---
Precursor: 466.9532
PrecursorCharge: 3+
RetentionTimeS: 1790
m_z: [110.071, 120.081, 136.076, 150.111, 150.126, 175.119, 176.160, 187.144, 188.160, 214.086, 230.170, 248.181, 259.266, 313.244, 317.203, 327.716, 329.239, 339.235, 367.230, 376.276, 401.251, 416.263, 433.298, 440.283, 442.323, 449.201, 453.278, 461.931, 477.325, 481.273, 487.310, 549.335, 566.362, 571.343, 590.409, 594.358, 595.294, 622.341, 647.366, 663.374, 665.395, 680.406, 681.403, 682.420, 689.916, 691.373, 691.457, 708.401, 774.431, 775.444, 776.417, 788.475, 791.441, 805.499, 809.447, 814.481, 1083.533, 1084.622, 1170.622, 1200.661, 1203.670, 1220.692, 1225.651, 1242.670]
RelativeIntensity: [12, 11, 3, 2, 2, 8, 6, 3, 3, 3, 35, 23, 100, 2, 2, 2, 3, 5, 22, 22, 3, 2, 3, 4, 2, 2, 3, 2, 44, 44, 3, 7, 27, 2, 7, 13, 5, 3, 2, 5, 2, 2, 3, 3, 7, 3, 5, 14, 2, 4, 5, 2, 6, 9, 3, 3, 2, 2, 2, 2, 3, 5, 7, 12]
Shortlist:
* (tmt)-HNINTITK(tmt) [0.99]
Molecular formula: C56[13C]8H109N15[15N]2O17 | Backbone bonds with an ion: 7 of 7 | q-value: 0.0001 | From protein: Manganese-binding lipoprotein MntA (mntA, O34385) | Species: Bacillus subtilis | Neutral mass: 1397.838 Da
Peak annotations: 376.276 y1, 477.325 y2, 590.409 y3, 691.457 y4, 805.499 y5, 367.230 b1, 481.273 b2, 594.358 b3, 708.401 b4, 809.447 b5, 788.475 y5-NH3, 691.373 b4-NH3, 791.441 b5-H2O, 339.235 a1, 453.278 a2, 566.362 a3, 680.406 a4, 110.071 immonium H, 230.170 whole tag

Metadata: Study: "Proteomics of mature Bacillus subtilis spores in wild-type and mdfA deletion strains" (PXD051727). Sample: Bacillus subtilis PY79. Peptides were produced with trypsin as the protease. MS instrument: Orbitrap Fusion.